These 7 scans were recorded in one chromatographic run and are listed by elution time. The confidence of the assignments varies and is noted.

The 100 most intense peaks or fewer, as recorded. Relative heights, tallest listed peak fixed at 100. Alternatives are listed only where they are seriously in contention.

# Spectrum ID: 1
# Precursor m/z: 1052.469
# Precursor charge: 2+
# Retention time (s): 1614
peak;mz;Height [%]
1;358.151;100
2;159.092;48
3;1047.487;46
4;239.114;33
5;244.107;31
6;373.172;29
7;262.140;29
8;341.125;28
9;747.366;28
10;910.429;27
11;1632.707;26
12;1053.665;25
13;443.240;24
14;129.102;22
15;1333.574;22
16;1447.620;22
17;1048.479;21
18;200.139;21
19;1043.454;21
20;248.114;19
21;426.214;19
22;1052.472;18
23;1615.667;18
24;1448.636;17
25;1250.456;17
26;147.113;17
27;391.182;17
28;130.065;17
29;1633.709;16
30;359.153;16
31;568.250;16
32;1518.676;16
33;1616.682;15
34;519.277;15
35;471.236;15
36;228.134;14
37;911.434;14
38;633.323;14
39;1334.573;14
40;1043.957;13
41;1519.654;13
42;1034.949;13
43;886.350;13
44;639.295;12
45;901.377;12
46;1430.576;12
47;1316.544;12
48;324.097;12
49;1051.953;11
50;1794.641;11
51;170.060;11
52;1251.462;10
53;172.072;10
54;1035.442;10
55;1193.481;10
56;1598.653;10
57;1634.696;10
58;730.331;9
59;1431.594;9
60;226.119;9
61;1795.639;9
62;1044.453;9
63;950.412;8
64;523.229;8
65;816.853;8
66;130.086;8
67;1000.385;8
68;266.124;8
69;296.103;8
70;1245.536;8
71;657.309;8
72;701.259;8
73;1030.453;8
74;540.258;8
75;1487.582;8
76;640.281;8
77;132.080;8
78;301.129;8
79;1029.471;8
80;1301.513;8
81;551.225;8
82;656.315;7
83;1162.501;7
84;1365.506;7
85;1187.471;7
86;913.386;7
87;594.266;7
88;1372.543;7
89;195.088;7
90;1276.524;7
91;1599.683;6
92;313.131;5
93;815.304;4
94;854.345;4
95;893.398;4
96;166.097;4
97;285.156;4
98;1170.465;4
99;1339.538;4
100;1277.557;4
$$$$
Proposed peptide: WGNINANGNDHYNNKEDK isolated at M+1 [99%]
Modifications: none
Protein: Prostatic spermine-binding protein (Sbp, P15501)
Assignments:
y1-H2O: 129.102
y1-NH3: 130.086
y1: 147.113
Imm-W: 159.092
int. GN: 172.072
int. NI-CO: 200.139
int. NI: 228.134
b2: 244.107
y2: 262.140
int. GNI: 285.156
int. HY: 301.129
b3-NH3: 341.125
b3: 358.151
b3 M+1: 359.153
y3-H2O: 373.172
y3: 391.182
a4: 443.240
b4: 471.236
y4: 519.277
b5-NH3: 568.250
y5: 633.323
b6-NH3: 639.295
b6: 656.315
y6-NH3: 730.331
y6: 747.366
y14^2+: 816.853
y7-NH3: 893.398
y7: 910.429
y7 M+1: 911.434
y17-NH3^2+: 950.412
y8-H2O: 1029.471
y8-NH3: 1030.453
prec-NH3^2+: 1043.454
prec-NH3^2+ M+1: 1043.957
prec-NH3^2+ M+2: 1044.453
y8: 1047.487
y11-NH3: 1316.544
y11: 1333.574
y11 M+1: 1334.573
b12-NH3: 1339.538
y12: 1447.620
y14-NH3: 1615.667
y14-NH3 M+1: 1616.682
y14: 1632.707
y14 M+1: 1633.709

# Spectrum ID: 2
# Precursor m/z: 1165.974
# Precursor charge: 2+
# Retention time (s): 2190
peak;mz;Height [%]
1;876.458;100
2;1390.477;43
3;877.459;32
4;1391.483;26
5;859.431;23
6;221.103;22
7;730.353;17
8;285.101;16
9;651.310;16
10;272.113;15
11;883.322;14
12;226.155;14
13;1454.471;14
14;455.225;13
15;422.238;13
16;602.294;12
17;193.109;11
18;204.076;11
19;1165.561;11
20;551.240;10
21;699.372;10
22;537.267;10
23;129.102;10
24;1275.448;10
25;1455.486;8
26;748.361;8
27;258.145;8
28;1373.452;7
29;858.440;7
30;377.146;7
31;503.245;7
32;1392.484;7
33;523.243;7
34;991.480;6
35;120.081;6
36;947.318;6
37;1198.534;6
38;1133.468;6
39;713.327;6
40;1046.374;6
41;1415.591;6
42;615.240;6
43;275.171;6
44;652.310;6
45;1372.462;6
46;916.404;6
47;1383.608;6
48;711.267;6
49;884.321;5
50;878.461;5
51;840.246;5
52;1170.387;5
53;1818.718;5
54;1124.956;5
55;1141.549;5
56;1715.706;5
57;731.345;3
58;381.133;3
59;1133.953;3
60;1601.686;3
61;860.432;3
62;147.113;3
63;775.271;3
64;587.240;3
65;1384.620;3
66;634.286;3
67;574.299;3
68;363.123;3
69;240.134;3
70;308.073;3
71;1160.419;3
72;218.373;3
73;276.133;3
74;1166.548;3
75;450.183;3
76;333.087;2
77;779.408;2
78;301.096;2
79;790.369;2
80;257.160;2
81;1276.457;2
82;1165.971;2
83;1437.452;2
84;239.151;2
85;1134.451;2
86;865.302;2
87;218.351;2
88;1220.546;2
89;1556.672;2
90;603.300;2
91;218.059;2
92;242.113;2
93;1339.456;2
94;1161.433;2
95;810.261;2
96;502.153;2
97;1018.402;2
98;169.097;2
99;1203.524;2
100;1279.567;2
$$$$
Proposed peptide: HM(ox)C(cam)GLC(cam)GDYNDDPKNDFQK isolated at M+1 [98%]
Modifications: oxidation on M2, carbamidomethylation on C3 and carbamidomethylation on C6
Protein: Mucin-2 (Fcgbpl1, E9PVG8)
Assignments:
Imm-F: 120.081
y1-H2O: 129.102
y1: 147.113
b2-CH4SO: 221.103
y2-H2O: 257.160
y2-NH3: 258.145
y2: 275.171
b2: 285.101
int. C(cam)GD: 333.087
int. NDF: 377.146
b3-CH4SO: 381.133
y3: 422.238
int. DPKN: 455.225
b4: 502.153
y4: 537.267
b5-CH4SO: 551.240
a5: 587.240
int. PKNDF: 602.294
int. PKNDF M+1: 603.300
b5: 615.240
y5-NH3: 634.286
y5: 651.310
y5 M+1: 652.310
b6-CH4SO: 711.267
int. PKNDFQ: 730.353
b6: 775.271
y6: 779.408
y7-H2O: 858.440
y7-NH3: 859.431
y7-NH3 M+1: 860.432
y7: 876.458
y7 M+1: 877.459
y7 M+2: 878.461
b8-CH4SO: 883.322
b8-CH4SO M+1: 884.321
b8: 947.318
y8: 991.480
prec-CH4SO^2+: 1133.468
b10-CH4SO: 1160.419
y10-NH3: 1203.524
y10: 1220.546
b11-CH4SO: 1275.448
b11-CH4SO M+1: 1276.457
b11: 1339.456
y11: 1383.608
y11 M+1: 1384.620
b12-CH4SO: 1390.477
b12-CH4SO M+1: 1391.483
b12-CH4SO M+2: 1392.484
b12-NH3: 1437.452
b12: 1454.471
b12 M+1: 1455.486
y14: 1715.706

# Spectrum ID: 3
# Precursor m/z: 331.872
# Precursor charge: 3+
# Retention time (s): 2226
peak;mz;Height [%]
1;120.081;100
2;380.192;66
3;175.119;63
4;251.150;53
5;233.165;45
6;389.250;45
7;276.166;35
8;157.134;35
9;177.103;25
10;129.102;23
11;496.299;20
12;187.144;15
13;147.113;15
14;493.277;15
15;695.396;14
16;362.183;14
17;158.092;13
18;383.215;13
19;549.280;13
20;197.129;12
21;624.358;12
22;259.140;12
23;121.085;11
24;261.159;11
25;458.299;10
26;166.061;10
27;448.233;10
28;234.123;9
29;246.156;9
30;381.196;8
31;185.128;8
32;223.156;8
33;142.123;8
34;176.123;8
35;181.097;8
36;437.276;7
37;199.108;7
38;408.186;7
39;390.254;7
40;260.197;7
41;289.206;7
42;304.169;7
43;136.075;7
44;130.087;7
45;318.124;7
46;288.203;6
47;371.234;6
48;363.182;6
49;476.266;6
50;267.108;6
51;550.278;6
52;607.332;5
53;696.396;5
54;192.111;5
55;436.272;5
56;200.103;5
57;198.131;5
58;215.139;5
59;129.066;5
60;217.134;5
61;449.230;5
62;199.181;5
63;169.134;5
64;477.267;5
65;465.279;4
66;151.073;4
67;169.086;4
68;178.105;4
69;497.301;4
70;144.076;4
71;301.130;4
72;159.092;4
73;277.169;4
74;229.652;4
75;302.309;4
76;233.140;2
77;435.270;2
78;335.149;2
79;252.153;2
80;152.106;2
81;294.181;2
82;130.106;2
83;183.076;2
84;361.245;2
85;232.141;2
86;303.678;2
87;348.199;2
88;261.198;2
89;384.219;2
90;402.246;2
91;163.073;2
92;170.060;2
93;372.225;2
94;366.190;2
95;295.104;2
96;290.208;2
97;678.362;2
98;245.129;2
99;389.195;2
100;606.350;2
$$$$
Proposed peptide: ALLAQLHAR isolated at M+1 [99%]
Modifications: none
Protein: Lactosylceramide 4-alpha-galactosyltransferase (A4galt, Q67BJ4)
Assignments:
a2: 157.134
y1-NH3: 158.092
y1: 175.119
y1 M+1: 176.123
b2: 185.128
y3^2+: 192.111
y2: 246.156
y5-NH3^2+: 304.169
y6^2+: 348.199
y3-NH3: 366.190
y3: 383.215
y3 M+1: 384.219
y4: 496.299
y4 M+1: 497.301
y5-NH3: 607.332
y5: 624.358
y6-NH3: 678.362
y6: 695.396
y6 M+1: 696.396

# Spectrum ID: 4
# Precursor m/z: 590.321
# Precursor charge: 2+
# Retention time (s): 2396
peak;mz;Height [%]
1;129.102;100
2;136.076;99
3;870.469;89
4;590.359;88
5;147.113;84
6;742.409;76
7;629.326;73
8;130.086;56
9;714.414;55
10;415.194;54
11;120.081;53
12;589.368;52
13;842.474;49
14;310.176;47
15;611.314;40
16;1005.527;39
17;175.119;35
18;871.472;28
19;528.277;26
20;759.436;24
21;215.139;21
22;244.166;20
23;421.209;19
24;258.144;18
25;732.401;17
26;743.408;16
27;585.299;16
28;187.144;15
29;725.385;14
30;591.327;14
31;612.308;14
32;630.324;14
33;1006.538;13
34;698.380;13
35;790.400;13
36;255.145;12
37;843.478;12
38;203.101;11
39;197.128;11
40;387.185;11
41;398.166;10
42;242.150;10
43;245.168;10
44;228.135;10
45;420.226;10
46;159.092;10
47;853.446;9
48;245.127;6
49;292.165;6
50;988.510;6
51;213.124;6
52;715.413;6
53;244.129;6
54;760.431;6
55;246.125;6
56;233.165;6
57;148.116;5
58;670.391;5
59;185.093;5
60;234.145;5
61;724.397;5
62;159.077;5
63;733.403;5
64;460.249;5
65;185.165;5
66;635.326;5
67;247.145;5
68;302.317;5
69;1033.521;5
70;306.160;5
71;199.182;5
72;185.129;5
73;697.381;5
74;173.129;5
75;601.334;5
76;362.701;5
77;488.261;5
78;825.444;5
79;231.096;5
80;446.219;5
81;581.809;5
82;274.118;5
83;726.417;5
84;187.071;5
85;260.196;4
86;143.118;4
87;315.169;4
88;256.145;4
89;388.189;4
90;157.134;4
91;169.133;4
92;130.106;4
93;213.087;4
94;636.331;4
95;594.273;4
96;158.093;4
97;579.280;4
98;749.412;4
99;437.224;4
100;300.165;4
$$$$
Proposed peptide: RE(me)DITLQYK [75%]; alternatively R(me)EDITLQYK [10%]
The site of the modification is ambiguous.
Protein: Protein-glutamine gamma-glutamyltransferase 4 (Tgm4, A0A0R4J071)
Assignments (best match):
y1-H2O: 129.102
y1-NH3: 130.086
y1-H2O M+1: 130.106
Imm-Y: 136.076
y1: 147.113
y1 M+1: 148.116
int. IT-CO: 187.144
int. IT-H2O: 197.128
int. IT: 215.139
int. LQ: 242.150
y2-H2O: 292.165
b2: 300.165
b5-H2O^2+: 306.160
y2: 310.176
b5^2+: 315.169
b6-H2O^2+: 362.701
b3-NH3: 398.166
b3: 415.194
y3-H2O: 420.226
y3-NH3: 421.209
b4: 528.277
prec-NH3^2+: 581.809
a5: 601.334
b5-H2O: 611.314
b5: 629.326
b5 M+1: 630.324
a6: 714.414
a6 M+1: 715.413
b6-H2O: 724.397
b6-NH3: 725.385
b6: 742.409
b6 M+1: 743.408
a7: 842.474
a7 M+1: 843.478
b7-NH3: 853.446
b7: 870.469
b7 M+1: 871.472
y8-H2O: 1005.527
y8-H2O M+1: 1006.538

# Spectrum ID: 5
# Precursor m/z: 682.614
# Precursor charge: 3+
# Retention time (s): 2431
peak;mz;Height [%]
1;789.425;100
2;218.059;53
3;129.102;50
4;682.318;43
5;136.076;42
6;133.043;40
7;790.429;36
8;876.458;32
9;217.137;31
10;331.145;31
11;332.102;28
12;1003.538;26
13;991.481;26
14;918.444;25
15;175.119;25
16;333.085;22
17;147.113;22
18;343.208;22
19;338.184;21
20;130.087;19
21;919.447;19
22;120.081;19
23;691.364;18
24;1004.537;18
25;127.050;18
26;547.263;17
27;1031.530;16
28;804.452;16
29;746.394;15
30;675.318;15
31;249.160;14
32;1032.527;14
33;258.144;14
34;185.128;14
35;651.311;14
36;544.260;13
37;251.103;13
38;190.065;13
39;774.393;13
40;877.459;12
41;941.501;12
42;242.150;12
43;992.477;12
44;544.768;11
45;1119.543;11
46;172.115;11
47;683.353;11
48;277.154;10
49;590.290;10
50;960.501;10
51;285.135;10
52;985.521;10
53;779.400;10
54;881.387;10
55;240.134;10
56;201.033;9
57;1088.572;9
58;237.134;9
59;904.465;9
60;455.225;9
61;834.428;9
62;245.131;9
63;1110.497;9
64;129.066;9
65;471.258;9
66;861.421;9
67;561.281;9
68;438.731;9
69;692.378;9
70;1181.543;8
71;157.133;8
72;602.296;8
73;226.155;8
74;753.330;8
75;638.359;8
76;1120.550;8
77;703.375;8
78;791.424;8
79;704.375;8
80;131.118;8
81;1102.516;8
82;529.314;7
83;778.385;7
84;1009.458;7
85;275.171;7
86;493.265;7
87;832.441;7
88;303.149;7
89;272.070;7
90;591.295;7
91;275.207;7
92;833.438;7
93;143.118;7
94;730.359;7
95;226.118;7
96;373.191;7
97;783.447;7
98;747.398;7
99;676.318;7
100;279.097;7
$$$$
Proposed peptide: C(cam)GLC(cam)GDYNDDPKNDFQK [99%]
Modifications: carbamidomethylation on C1 and carbamidomethylation on C4
Protein: Mucin-2 (Fcgbpl1, E9PVG8)
Assignments:
Imm-F: 120.081
y1-H2O: 129.102
y1-NH3: 130.087
a1: 133.043
Imm-Y: 136.076
y1: 147.113
a2: 190.065
b2: 218.059
y2-NH3: 258.144
y2: 275.171
a3: 303.149
b3: 331.145
int. C(cam)GD: 333.085
y7^2+: 438.731
int. DPKN: 455.225
int. PKNDF: 602.296
y5: 651.311
y6: 779.400
y7: 876.458
y7 M+1: 877.459
y8: 991.481
y8 M+1: 992.477

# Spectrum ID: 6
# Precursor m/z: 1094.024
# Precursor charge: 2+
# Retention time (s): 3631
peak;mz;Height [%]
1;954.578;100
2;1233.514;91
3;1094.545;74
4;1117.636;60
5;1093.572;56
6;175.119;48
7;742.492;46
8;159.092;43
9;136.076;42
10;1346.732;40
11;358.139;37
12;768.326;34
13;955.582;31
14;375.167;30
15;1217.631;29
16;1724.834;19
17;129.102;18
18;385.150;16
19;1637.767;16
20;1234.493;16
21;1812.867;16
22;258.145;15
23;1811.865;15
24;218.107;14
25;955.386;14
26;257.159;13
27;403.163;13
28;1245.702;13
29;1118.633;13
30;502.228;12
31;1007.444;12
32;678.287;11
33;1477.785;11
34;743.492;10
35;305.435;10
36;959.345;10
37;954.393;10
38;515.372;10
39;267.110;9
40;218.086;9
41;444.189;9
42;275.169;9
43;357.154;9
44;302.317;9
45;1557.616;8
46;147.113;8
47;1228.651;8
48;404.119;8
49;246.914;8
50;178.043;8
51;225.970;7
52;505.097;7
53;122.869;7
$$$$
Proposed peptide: NPYSSC(cam)MTQYPDNIVLKR isolated at M+1 [99%]
Modifications: carbamidomethylation on C6
Protein: TRPM8 channel-associated factor 3 (Tcaf3, Q6QR59)
Assignments:
Imm-Y: 136.076
y1: 175.119
b3-H2O: 357.154
b3-NH3: 358.139
b3: 375.167
b4-H2O: 444.189
y4: 515.372
y6: 742.492
y6 M+1: 743.492
y8: 954.578
y8 M+1: 955.582
y9: 1117.636
y9 M+1: 1118.633
y10-NH3: 1228.651
y10: 1245.702
y11: 1346.732
y12: 1477.785
y14: 1724.834
y15: 1811.865
y15 M+1: 1812.867

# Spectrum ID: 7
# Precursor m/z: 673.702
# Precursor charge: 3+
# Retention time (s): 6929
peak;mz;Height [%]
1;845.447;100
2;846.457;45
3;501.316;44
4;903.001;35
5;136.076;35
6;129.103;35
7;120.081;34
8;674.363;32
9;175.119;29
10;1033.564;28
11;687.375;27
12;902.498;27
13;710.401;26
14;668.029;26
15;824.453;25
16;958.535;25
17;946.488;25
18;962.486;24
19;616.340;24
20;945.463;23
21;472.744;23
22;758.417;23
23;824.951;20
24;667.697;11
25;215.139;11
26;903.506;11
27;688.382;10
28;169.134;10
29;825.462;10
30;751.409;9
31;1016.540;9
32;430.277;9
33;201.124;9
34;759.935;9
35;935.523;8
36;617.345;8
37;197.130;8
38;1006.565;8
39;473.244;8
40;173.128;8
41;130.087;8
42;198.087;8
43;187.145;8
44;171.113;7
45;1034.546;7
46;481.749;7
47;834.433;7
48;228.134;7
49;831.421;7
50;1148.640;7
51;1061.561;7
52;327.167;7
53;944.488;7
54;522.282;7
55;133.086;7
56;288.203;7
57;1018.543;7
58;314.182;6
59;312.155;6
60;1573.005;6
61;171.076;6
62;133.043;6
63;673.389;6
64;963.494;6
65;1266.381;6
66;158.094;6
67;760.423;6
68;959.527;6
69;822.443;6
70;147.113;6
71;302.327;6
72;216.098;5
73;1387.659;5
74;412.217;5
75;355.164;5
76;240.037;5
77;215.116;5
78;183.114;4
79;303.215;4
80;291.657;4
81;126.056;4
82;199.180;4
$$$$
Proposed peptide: no confident match

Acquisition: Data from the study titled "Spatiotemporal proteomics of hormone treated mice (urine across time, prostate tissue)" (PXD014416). Derived from Mus musculus. Sample conditions: material: prostate; treatment: untreated; time: 8 weeks. Proteolysis was carried out with trypsin. Precursors were fragmented using HCD; instrument: Q Exactive.